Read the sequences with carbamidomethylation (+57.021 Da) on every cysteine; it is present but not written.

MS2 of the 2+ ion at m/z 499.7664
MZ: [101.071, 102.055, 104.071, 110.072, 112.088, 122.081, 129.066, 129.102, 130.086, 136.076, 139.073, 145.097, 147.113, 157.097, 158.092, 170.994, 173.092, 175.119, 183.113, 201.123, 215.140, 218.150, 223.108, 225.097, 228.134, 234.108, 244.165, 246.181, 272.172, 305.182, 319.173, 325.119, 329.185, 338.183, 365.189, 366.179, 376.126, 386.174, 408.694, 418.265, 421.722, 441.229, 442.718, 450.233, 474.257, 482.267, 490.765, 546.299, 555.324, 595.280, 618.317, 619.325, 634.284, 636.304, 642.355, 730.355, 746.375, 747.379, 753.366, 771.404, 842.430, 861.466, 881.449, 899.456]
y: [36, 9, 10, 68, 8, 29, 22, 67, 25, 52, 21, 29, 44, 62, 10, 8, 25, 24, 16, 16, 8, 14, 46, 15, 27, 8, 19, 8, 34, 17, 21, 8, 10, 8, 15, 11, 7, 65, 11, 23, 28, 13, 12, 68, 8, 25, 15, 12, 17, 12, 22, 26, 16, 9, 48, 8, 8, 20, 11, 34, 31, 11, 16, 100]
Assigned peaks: {"y1 +K": 147.113, "y3 +GT": 305.182, "y4 +L": 418.265, "y5 +H": 555.324, "y6 +S": 642.355, "y7 +E": 771.404, "y8 +A": 842.430, "y8(2+)": 421.722, "y9 +G": 899.456, "y9(2+)": 450.233, "b2 +VG": 157.097, "b3 +A": 228.134, "y1-17": 130.086, "y9-18": 881.449, "y9-18(2+)": 441.229, "a2": 129.102, "precursor-18(2+)": 490.765, "internal-GA-28": 101.071, "internal-GA": 129.066, "internal-SH": 225.097, "internal-SHL": 338.183, "immonium E": 102.055, "immonium H": 110.072}
Putative IDs: {"VGAESHLGTK": "confident, 99%"}
Modifications: none
Monoisotopic mass: 997.5193 Da
Precursor mass error: -1.0 ppm
Cleavages seen: 8 of 9
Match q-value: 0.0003
Protein: Ferredoxin--nitrite reductase, chloroplastic (Mp_3g24720, A0AAF6B4F9)
Observed mass: 997.518 Da

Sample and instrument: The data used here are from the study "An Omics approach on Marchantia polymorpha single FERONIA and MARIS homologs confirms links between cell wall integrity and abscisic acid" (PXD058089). The sample is from Marchantia polymorpha. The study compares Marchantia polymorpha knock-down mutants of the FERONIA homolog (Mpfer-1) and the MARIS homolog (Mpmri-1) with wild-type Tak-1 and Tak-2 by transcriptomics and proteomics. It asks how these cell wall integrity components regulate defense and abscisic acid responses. The peptides result from digestion with trypsin. Tandem mass spectra were obtained on Q Exactive Plus by means of HCD fragmentation.